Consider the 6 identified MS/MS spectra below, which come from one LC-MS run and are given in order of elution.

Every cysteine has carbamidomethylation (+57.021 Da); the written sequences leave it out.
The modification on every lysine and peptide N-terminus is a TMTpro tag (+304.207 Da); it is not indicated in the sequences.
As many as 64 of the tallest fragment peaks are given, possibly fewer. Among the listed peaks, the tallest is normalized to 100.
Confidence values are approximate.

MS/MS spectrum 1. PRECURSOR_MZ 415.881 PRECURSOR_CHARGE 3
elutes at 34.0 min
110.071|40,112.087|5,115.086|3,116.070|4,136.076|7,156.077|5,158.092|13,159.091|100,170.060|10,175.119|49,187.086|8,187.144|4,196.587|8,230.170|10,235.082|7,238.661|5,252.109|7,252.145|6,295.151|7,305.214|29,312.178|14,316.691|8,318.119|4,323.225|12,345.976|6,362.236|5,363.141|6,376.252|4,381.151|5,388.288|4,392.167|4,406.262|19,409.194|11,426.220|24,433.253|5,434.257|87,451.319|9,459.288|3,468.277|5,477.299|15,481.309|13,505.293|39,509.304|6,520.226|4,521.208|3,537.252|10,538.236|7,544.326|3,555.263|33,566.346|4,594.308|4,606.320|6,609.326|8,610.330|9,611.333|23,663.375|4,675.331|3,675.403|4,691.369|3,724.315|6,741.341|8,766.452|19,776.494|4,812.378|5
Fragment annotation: 110.071 is H immonium; 112.087 is R-17 immonium; 158.092 is y1-17; 159.091 is W immonium; 175.119 is y1; 252.109 is int NH; 295.151 is y2-17; 305.214 is cleaved tag; 312.178 is y2; 363.141 is int ENH-18; 381.151 is int ENH; 406.262 is a1; 409.194 is y3-17; 426.220 is y3; 434.257 is b1; 477.299 is a2; 505.293 is b2; 537.252 is y4-18; 538.236 is y4-17; 555.263 is y4; 663.375 is a3; 691.369 is b3; 724.315 is y5-17; 741.341 is y5; 812.378 is y6
Top candidate: EAWENHR [99%]
Share of listed intensity explained: 68%
Measured neutral mass: 1244.621 Da
Stretches of unproven order: none

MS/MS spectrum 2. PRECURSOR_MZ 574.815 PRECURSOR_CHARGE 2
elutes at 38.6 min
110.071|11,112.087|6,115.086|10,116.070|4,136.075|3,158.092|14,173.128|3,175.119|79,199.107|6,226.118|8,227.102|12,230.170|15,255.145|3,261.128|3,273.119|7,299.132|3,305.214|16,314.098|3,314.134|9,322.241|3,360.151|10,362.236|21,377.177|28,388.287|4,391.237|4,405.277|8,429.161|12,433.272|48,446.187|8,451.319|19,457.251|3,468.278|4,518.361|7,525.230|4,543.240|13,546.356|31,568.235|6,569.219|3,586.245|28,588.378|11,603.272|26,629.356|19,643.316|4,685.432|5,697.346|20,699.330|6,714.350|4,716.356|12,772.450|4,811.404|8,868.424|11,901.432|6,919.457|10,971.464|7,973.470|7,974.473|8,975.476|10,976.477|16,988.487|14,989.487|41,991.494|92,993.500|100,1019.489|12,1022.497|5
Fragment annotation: 112.087 is R-17 immonium; 158.092 is y1-17; 175.119 is y1; 273.119 is y2-17; 305.214 is cleaved tag; 314.134 is int PES; 360.151 is y3-17; 377.177 is y3; 405.277 is a1; 429.161 is int PESD; 433.272 is b1; 518.361 is a2; 546.356 is b2; 586.245 is y5-17; 603.272 is y5; 699.330 is y6-17; 716.356 is y6; 772.450 is b4
Top candidate: QLPESDR [95%]
Share of listed intensity explained: 37%
Measured neutral mass: 1147.615 Da
Stretches of unproven order: P3-E4, S5-D6

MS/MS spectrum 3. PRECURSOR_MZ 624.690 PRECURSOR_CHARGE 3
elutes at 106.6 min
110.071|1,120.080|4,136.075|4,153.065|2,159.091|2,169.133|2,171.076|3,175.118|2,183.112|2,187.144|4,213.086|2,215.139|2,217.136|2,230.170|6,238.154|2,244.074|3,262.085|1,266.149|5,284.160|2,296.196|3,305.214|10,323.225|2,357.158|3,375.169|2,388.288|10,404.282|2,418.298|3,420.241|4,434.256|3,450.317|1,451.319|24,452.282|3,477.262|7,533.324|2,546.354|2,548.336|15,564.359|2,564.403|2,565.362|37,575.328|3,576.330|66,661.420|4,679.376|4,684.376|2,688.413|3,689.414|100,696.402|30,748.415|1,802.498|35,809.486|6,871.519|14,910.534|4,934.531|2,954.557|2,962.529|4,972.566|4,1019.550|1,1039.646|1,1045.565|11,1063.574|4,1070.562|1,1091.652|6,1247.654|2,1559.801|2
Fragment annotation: 187.144 is int TL-28; 215.139 is int TL; 244.074 is int CT-18; 262.085 is int CT; 305.214 is cleaved tag; 357.158 is int LCT-18; 375.169 is int LCT; 420.241 is b1; 451.319 is y1; 477.262 is b2; 548.336 is a3; 565.362 is y2; 576.330 is b3; 661.420 is a4; 679.376 is y3-17; 689.414 is b4; 696.402 is y3; 802.498 is b5; 809.486 is y4; 910.534 is y5; 934.531 is a6; 962.529 is b6; 1045.565 is b7-18; 1063.574 is b7; 1070.562 is y6
Top candidate: DGVILCTLMNK [99%]
Share of listed intensity explained: 76%
Measured neutral mass: 1871.048 Da
Stretches of unproven order: none

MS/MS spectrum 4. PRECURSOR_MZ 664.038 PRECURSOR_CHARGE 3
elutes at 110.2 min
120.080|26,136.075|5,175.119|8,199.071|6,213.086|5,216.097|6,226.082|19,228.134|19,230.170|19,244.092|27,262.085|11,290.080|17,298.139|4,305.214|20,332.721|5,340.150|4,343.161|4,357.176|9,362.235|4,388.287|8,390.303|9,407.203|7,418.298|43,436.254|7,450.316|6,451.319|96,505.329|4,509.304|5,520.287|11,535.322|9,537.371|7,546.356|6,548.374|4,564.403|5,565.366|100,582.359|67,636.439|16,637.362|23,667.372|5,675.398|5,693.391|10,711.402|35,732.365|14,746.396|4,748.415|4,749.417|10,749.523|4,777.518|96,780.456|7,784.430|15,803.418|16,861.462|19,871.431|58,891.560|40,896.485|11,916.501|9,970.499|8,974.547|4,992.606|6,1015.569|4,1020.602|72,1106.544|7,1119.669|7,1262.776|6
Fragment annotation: 120.080 is F immonium; 216.097 is int NE-28; 226.082 is int NE-18; 228.134 is int IN; 244.092 is int NE; 262.085 is int CE-28; 290.080 is int CE; 305.214 is cleaved tag; 343.161 is int NEV; 357.176 is int INE; 390.303 is a1; 418.298 is b1; 451.319 is y1; 537.371 is a2; 565.366 is b2; 582.359 is y2; 636.439 is a3; 693.391 is y3-18; 711.402 is y3; 749.523 is a4; 777.518 is b4; 871.431 is y4; 891.560 is b5; 970.499 is y5; 992.606 is a6; 1020.602 is b6; 1119.669 is b7
Top candidate: LFVINEVCEMK [99%]
Share of listed intensity explained: 74%
Measured neutral mass: 1989.092 Da
Stretches of unproven order: V3-I4

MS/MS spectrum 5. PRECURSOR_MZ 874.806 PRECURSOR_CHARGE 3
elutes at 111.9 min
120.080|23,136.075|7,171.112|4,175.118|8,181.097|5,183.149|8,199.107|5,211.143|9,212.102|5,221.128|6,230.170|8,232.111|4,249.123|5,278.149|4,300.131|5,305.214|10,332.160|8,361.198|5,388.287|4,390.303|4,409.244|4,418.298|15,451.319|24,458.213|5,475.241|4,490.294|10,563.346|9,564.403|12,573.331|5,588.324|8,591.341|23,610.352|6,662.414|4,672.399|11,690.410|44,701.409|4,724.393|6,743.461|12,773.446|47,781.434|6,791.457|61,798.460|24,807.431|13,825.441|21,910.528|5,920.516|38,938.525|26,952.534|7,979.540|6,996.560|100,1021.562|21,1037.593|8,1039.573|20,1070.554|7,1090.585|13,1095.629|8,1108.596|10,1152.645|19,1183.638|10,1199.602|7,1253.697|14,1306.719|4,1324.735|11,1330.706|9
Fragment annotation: 120.080 is F immonium; 171.112 is int VA; 175.118 is y1; 181.097 is int PT-18; 183.149 is int PI-28; 199.107 is int PT; 211.143 is int PI; 221.128 is int TF-28; 249.123 is int TF; 305.214 is cleaved tag; 361.198 is y2; 409.244 is int PTPI; 458.213 is y3-17; 475.241 is y3; 490.294 is b2; 563.346 is a3; 573.331 is b3-18; 588.324 is y4; 591.341 is b3; 662.414 is a4; 672.399 is b4-18; 690.410 is b4; 701.409 is y5; 773.446 is b5-18; 781.434 is y6-17; 791.457 is b5; 798.460 is y6; 910.528 is a6; 920.516 is b6-18; 938.525 is b6; 979.540 is y8-17; 996.560 is y8; 1021.562 is b7-18; 1039.573 is b7; 1095.629 is y9; 1152.645 is y10; 1199.602 is b8; 1253.697 is y11; 1306.719 is y12-18; 1324.735 is y12
Top candidate: GQTVTFTCVATGVPTPIINWR [99%]
Share of listed intensity explained: 74%
Measured neutral mass: 2621.396 Da
Stretches of unproven order: G1-Q2, P14-T15

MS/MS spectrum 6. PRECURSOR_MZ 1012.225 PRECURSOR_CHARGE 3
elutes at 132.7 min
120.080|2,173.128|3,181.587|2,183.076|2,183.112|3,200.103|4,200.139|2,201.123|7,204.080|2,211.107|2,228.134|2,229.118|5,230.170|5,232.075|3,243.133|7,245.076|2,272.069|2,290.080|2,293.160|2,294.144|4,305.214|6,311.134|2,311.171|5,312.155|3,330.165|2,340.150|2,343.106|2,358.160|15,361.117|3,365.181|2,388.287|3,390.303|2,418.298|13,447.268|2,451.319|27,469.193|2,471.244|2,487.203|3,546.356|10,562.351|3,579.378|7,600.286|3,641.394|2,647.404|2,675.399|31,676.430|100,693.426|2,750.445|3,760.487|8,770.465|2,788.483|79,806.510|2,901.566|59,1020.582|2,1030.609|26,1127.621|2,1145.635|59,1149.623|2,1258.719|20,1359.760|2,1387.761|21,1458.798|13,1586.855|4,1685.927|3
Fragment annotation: 173.128 is int VT-28; 183.112 is int VT-18; 200.103 is int AQ; 200.139 is int QV-28; 201.123 is int VT; 204.080 is int CA-28; 228.134 is int QV; 229.118 is int DL; 232.075 is int CA; 243.133 is int EI; 245.076 is int ED; 272.069 is int EC-18; 290.080 is int EC; 305.214 is cleaved tag; 312.155 is int TVE-18; 330.165 is int TVE; 340.150 is int IED-18; 343.106 is int ECA-18; 358.160 is int IED; 361.117 is int ECA; 390.303 is a1; 418.298 is b1; 451.319 is y1; 471.244 is int IIED; 487.203 is int EDLE; 546.356 is b2; 562.351 is y2-17; 579.378 is y2; 647.404 is a3; 675.399 is b3; 676.430 is y3; 760.487 is a4; 770.465 is b4-18; 788.483 is b4; 901.566 is b5; 1020.582 is y6; 1030.609 is b6; 1127.621 is b7-18; 1145.635 is b7; 1149.623 is y7; 1258.719 is b8; 1359.760 is a9; 1387.761 is b9; 1458.798 is b10; 1586.855 is b11; 1685.927 is b12
Top candidate: IQEIIEDLEAQVTVECAIPQK [99%]
Share of listed intensity explained: 93%
Measured neutral mass: 3033.653 Da
Stretches of unproven order: T13-V14, C16-I18

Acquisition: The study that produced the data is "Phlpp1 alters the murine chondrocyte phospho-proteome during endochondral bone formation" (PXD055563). The biological material was derived from Mus musculus. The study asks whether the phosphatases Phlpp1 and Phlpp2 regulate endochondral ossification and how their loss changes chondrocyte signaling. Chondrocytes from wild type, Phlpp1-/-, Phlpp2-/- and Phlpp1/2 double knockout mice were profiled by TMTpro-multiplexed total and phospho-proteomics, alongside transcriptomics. The sample: material: chondrocytes; extract: total protein (unenriched); fraction: 03. Cleaved with trypsin. Recorded on Orbitrap Fusion Lumos.